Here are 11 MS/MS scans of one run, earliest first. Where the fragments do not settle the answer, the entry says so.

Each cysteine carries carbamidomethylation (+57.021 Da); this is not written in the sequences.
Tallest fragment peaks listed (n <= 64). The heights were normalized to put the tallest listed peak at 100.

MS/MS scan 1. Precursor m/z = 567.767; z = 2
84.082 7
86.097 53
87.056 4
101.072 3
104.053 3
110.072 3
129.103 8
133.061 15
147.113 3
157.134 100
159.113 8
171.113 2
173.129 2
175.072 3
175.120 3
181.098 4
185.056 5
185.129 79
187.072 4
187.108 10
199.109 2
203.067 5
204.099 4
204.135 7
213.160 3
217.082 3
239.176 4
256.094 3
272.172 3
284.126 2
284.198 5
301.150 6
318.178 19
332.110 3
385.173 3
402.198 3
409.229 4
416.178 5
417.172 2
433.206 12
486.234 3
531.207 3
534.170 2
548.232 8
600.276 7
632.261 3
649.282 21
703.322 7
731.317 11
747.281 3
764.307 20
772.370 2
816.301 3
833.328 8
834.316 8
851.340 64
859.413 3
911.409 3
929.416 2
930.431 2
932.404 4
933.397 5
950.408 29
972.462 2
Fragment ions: y1 147.113, y2 204.135, y3 318.178, y4 433.206, y5 548.232, y6 649.282, y7 764.307, y8 851.340, y9 950.408, b2 185.129, b3 284.198, y1-H2O 129.103, y2-NH3 187.108, y3-NH3 301.150, y4-NH3 416.178, y5-NH3 531.207, y7-NH3 747.281, y8-H2O 833.328, y8-NH3 834.316, y8-H2O++ 417.172, y9-H2O 932.404, a2 157.134, int SD-CO 175.072, int SD-H2O 185.056, int SD 203.067, int LV 213.160, int DT 217.082, int DTD 332.110, imm(K-NH3) 84.082, imm(L/I) 86.097, imm(N) 87.056
Proposed peptide: ALVSDTDDNGK, probability 99%
PTMs: none
Formula: C45H75N13O21
Bond coverage: 9 of 10

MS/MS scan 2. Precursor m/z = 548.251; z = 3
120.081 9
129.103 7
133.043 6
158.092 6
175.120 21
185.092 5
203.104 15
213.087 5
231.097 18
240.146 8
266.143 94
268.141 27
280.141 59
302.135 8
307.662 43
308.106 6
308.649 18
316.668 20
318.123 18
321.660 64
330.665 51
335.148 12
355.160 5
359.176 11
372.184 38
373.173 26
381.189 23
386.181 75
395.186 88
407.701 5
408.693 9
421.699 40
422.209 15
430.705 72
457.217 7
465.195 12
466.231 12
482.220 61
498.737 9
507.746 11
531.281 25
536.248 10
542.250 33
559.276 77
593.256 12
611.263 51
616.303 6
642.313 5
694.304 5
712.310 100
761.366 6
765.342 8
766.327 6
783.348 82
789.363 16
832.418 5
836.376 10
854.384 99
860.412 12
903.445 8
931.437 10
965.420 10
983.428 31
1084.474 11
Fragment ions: y1 175.120, y2 335.148, y3 482.220, y4 611.263, y5 712.310, y6 783.348, y7 854.384, y8 983.428, y9 1084.474, b2 268.141, b5 559.276, b5++ 280.141, b6++ 330.665, b7 789.363, b7++ 395.186, b8++ 430.705, b9 931.437, y1-NH3 158.092, y2-NH3 318.123, y3-NH3 465.195, y4-H2O 593.256, y5-H2O 694.304, y6-H2O 765.342, y6-NH3 766.327, y7-H2O 836.376, y8-H2O 965.420, b6-H2O 642.313, b6-H2O++ 321.660, b7-H2O++ 386.181, b8-H2O++ 421.699, b9-H2O++ 457.217, b10-H2O++ 507.746, a2 240.146, a5 531.281, a7 761.366, a9 903.445, precursor-H2O+++ 542.250, int TE-CO 203.104, int TE-H2O 213.087, int TE 231.097, int TEA 302.135, int FC 308.106, int TEAA 373.173, imm(F) 120.081, imm(C(cam)) 133.043
Proposed peptide: (-17.03)-QRPGHTEAATEFCR, probability 99%
PTMs: cyclisation to pyroglutamate on the N-terminus
Formula: C68H103N23O23S
Bond coverage: 10 of 13

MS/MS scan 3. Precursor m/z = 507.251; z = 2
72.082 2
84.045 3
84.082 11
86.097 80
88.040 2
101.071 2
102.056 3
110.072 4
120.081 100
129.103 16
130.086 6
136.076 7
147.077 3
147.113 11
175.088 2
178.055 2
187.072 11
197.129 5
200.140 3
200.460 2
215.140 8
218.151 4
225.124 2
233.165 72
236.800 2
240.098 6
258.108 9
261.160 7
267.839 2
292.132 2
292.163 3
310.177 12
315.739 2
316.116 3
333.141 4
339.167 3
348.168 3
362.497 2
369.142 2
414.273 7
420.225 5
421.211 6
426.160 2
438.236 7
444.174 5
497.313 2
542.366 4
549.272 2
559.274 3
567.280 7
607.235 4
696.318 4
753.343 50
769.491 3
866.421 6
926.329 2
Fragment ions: y1 147.113, y2 310.177, y3 438.236, y4 567.280, y5 696.318, y6 753.343, y7 866.421, b2 261.160, y1-H2O 129.103, y1-NH3 130.086, y3-H2O 420.225, y3-NH3 421.211, y4-H2O 549.272, a2 233.165, int GE 187.072, int EQ-H2O 240.098, int EQ 258.108, int QY 292.132, int GEE 316.116, int GEEQ 444.174, imm(E-H2O) 84.045, imm(K-NH3) 84.082, imm(L/I) 86.097, imm(Q) 101.071, imm(E) 102.056, imm(F) 120.081, imm(Y) 136.076
Proposed peptide: FIGEEQYK, probability 99%
PTMs: none
Formula: C47H68N10O15
Bond coverage: 7 of 7

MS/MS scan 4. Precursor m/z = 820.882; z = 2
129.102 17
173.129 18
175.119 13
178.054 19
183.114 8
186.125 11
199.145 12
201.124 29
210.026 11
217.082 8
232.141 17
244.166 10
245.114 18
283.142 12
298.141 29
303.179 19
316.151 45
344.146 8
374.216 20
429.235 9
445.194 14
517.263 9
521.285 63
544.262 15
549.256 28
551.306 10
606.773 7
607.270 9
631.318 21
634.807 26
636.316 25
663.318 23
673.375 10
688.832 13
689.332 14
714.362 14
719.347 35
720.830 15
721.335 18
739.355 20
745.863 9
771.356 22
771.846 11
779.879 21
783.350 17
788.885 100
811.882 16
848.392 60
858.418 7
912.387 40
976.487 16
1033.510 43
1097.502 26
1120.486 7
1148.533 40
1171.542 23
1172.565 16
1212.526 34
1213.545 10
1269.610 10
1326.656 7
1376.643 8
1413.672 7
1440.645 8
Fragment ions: y1 175.119, y2 232.141, y3 303.179, y4 374.216, y5 521.285, y6 636.316, y7 783.350, y8 912.387, y10 1097.502, y10++ 549.256, y11 1212.526, y11++ 606.773, y12++ 663.318, y13 1440.645, y13++ 720.830, y14++ 771.356, b2 201.124, b3 316.151, b4 429.235, b5 544.262, b8 858.418, b10 1120.486, y7-CH4SO 719.347, y8-CH4SO 848.392, y9-CH4SO 976.487, y10-CH4SO 1033.510, y11-CH4SO 1148.533, y12-CH4SO++ 631.318, y13-CH4SO 1376.643, y14-CH4SO++ 739.355, b2-H2O 183.114, b3-H2O 298.141, a2 173.129, precursor-CH4SO++ 788.885, precursor-H2O++ 811.882, int GK 186.125, int TD 217.082, int DLD 344.146, int TDLD 445.194, y11++ 13C 607.270, y13++ 13C 721.335
Proposed peptide: VTDLDGKEM(+15.99)DFAAGR, probability 99%
PTMs: oxidation on M9
Formula: C68H109N19O26S
Bond coverage: 13 of 14

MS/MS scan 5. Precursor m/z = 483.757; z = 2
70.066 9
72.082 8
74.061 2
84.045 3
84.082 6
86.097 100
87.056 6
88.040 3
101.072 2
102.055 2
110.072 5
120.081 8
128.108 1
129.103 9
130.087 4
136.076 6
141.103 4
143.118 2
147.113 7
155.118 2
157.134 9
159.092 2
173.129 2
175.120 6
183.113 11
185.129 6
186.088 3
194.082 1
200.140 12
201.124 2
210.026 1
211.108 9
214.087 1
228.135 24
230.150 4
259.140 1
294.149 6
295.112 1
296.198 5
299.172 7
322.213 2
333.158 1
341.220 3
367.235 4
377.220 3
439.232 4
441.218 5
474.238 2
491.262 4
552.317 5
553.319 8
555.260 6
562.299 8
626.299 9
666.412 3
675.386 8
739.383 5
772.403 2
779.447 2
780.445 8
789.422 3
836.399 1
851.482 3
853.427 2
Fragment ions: y1 147.113, y2 294.149, y3 441.218, y4 555.260, y5 626.299, y6 739.383, y7 853.427, b2 228.135, b3 341.220, y1-H2O 129.103, y1-NH3 130.087, y2-CH4SO 230.150, y3-CH4SO 377.220, y4-CH4SO 491.262, y5-CH4SO 562.299, y6-CH4SO 675.386, y7-CH4SO 789.422, y7-NH3 836.399, b2-NH3 211.108, a2 200.140, int AN 186.088, int FM(+15.99) 295.112, int ANF 333.158, imm(K-NH3) 84.082, imm(L/I) 86.097, imm(N) 87.056, imm(F) 120.081
Proposed peptide: LNLANFM(+15.99)K, probability 99%
PTMs: oxidation on M7
Formula: C43H71N11O12S
Bond coverage: 7 of 7
Probably mixed in: LANILYTR, 2+, precursor 482.28. Ions: y1 175.120, b2 185.129, b3 299.172, y3 439.232, y4 552.317, y6 779.447

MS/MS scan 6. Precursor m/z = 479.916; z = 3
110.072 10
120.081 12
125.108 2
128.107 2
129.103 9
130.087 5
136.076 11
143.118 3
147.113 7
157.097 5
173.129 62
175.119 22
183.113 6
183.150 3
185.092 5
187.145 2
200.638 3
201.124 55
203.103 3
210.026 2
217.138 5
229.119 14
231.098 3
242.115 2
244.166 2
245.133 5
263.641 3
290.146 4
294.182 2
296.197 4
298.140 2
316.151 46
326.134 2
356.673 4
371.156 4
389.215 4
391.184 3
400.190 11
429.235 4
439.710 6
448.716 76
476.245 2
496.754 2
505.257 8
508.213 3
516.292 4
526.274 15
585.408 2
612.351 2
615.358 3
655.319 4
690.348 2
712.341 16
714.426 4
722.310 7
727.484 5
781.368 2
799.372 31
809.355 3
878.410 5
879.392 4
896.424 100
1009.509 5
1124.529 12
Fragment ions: y1 175.119, y2 290.146, y3 389.215, y4 526.274, y4++ 263.641, y5 655.319, y6 712.341, y6++ 356.673, y7 799.372, y7++ 400.190, y8 896.424, y8++ 448.716, y9 1009.509, y9++ 505.257, y10 1124.529, b2 201.124, b4 429.235, y7-H2O 781.368, y7-H2O++ 391.184, y8-H2O 878.410, y8-NH3 879.392, y8-H2O++ 439.710, b2-H2O 183.113, b3-H2O 296.197, a2 173.129, int PS-CO 157.097, int PS 185.092, int LD 229.119, int PSG 242.115, int SLD-H2O 298.140, int SLD 316.151, int PSGE 371.156, int PSGEH 508.213, imm(H) 110.072
Proposed peptide: ISLDLPSGEHVDR, probability 99%
PTMs: none
Formula: C61H100N18O22
Bond coverage: 11 of 12

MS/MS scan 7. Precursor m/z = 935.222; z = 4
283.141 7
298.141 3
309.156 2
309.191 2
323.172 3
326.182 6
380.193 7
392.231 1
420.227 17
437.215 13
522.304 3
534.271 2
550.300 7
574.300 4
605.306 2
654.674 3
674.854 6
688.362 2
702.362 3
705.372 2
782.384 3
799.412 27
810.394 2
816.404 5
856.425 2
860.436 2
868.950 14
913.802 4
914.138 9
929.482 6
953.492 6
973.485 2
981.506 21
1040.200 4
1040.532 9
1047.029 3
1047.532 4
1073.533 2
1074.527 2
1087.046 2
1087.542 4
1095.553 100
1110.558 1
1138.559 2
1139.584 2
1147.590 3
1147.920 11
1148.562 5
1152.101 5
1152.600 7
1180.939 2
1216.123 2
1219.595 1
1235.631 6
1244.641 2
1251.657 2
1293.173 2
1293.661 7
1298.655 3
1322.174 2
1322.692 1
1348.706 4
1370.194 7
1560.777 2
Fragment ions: y11 1298.655, y15++ 868.950, y17++ 981.506, y17+++ 654.674, y18++ 1047.029, y19++ 1095.553, y20++ 1152.101, y21++ 1216.123, y22++ 1244.641, y23++ 1293.173, y25++ 1370.194, y25+++ 913.802, y29+++ 1040.200, y32+++ 1147.590, b3 298.141, y15-NH3++ 860.436, y19-NH3++ 1087.046, y22-H2O++ 1235.631, int QPG 283.141, int PGPG 309.156, int PPQ 323.172, int PQPG 380.193, int PPPQ 420.227, int PGPGQ 437.215, int PGPQPG 534.271, int PGPGQI 550.300, int PPPQPG 574.300, int PQPGPQ 605.306, y25+++ 13C 914.138, y29+++ 13C 1040.532, y18++ 13C 1047.532, y19-NH3++ 13C 1087.542, y32+++ 13C 1147.920, y20++ 13C 1152.600
Proposed peptide: (+42.01)-SAPPPQPGPQPGPGQIPMPQPGQRPTPEQIQAMQR, probability 90%
PTMs: acetylation on the N-terminus
Formula: C162H257N49O49S2
Bond coverage: 12 of 34

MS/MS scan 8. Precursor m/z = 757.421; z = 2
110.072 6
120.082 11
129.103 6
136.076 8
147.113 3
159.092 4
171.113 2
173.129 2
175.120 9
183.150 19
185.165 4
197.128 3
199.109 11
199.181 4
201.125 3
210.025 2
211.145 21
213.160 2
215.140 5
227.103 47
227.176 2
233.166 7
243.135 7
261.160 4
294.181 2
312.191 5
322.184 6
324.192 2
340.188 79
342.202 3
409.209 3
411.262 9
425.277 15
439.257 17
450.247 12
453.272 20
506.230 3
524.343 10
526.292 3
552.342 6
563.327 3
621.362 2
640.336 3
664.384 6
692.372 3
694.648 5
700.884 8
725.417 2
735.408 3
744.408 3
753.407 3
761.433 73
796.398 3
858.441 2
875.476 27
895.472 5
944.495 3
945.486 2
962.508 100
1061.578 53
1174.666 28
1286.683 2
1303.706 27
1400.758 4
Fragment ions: y1 175.120, y4 450.247, y5 563.327, y6 664.384, y7 761.433, y8 875.476, y9 962.508, y10 1061.578, y11 1174.666, y12 1303.706, y13 1400.758, y13++ 700.884, b2 211.145, b3 340.188, b4 453.272, b5 552.342, y7-NH3 744.408, y8-NH3 858.441, y9-H2O 944.495, y9-NH3 945.486, y12-NH3 1286.683, y13-NH3++ 692.372, b6-H2O 621.362, b7-H2O 735.408, a2 183.150, a3 312.191, a4 425.277, a5 524.343, int IG 171.113, int LV-CO 185.165, int TI-H2O 197.128, int PT 199.109, int LV 213.160, int TI 215.140, int PE 227.103, int EL 243.135, int ELV-H2O 324.192, int ELV 342.202, int PELV 439.257, int PELVS 526.292, int PELVSN 640.336, imm(F) 120.082
Proposed peptide: LPELVSNPTIGAFR, probability 99%
PTMs: none
Formula: C69H112N18O20
Bond coverage: 11 of 13

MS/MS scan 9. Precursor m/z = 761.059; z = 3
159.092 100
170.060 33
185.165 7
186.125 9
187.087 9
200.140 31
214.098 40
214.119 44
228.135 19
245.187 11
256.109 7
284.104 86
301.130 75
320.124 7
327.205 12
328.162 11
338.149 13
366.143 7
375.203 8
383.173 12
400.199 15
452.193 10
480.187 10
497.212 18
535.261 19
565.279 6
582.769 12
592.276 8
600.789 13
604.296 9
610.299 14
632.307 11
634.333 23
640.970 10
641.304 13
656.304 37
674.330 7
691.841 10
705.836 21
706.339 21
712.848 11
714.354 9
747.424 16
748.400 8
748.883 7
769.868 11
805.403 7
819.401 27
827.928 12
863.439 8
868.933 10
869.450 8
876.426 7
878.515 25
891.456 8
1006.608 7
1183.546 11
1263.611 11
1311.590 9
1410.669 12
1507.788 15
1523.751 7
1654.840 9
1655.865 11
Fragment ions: y2 245.187, y8 878.515, y9 1006.608, y14 1507.788, y15 1654.840, y15++ 827.928, b2 301.130, b3 400.199, b2-NH3 284.104, b3-NH3 383.173, b4-NH3 497.212, b5-NH3 610.299, int FGD 320.124, int VNI 327.205, int NVN 328.162, int NIF 375.203, int PATHQ 535.261, int PATHQV 634.333, imm(W) 159.092
Proposed peptide: WNVNIFGDEAEKPATHQVII, probability 90%
PTMs: none
Formula: C104H157N27O31
Bond coverage: 7 of 19

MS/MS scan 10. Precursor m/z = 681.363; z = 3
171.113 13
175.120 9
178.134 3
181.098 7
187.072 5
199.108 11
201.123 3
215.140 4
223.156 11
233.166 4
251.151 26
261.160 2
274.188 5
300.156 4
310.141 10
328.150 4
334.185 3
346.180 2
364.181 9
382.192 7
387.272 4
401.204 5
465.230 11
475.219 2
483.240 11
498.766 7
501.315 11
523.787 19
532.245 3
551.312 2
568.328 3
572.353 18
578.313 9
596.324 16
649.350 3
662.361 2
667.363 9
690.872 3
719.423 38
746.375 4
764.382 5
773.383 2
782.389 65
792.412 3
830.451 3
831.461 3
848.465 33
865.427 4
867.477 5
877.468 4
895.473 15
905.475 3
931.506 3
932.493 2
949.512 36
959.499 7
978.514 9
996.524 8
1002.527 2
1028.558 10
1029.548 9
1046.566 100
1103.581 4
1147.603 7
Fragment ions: y1 175.120, y2 274.188, y3 387.272, y4 501.315, y5 572.353, y6 719.423, y7 848.465, y8 949.512, y9 1046.566, y9++ 523.787, y10 1147.603, b2 251.151, b3 382.192, b4 483.240, b5 596.324, b6 667.363, b6++ 334.185, b7 782.389, b8 895.473, b9 996.524, b9++ 498.766, y7-H2O 830.451, y8-H2O 931.506, y8-NH3 932.493, y9-H2O 1028.558, y9-NH3 1029.548, b3-H2O 364.181, b4-H2O 465.230, b5-H2O 578.313, b6-H2O 649.350, b7-H2O 764.382, b8-H2O 877.468, b9-H2O 978.514, a2 223.156, a5 568.328, a8 867.477, int TP-CO 171.113, int TP-H2O 181.098, int AD 187.072, int TP 199.108, int TI 215.140, int IAD 300.156, int PTE-H2O 310.141, int PTE 328.150, int LMT 346.180, int TIAD 401.204, int PTEF 475.219
Proposed peptide: HLMTIADLTPTEFANLVR, probability 99%
PTMs: none
Formula: C91H148N24O27S
Bond coverage: 16 of 17

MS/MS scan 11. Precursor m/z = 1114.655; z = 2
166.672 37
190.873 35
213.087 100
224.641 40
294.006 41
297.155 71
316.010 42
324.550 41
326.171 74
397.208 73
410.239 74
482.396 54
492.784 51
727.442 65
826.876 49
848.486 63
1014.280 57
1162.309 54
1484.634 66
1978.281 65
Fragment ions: y6 727.442, b4 397.208
Proposed peptide: AIPDLPAGALILQDLPEIIQK, probability 60%

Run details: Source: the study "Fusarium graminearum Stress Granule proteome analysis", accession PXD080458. In terms of species, the sample is from Fusarium graminearum. Digestion enzyme: trypsin. Instrument | Q Exactive.